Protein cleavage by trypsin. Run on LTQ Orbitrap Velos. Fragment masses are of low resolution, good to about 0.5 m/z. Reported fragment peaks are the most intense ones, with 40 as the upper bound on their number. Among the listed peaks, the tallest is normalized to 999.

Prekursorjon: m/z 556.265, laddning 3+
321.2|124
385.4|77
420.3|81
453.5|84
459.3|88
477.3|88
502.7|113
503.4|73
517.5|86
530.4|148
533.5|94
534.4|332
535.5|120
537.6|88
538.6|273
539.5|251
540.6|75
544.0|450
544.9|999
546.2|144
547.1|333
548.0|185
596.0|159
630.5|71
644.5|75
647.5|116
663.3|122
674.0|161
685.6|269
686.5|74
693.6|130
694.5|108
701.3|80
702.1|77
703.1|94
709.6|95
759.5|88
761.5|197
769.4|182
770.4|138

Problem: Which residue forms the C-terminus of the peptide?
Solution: The residue is lysine (K).

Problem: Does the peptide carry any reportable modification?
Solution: No.

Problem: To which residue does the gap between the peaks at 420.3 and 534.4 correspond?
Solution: The residue mass of asparagine (N) is 114.0, which matches the gap of 114.1.

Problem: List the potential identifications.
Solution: {"FDTIADNENLNVSSK": 0.99}

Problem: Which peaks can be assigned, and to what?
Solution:
321.2 y3 +SSK
420.3 y4 +V
534.4 y5 +N
647.5 y6 +L
761.5 y7 +N
596.0 y11(2+)
703.1 y13(2+) +TI
477.3 b4
663.3 b6 +AD
674.0 b12(2+)
630.5 y6-NH3
459.3 b4-H2O
535.5 y5 M+1

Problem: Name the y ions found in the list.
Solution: y3, y4, y5, y6, y7, y11 and y13.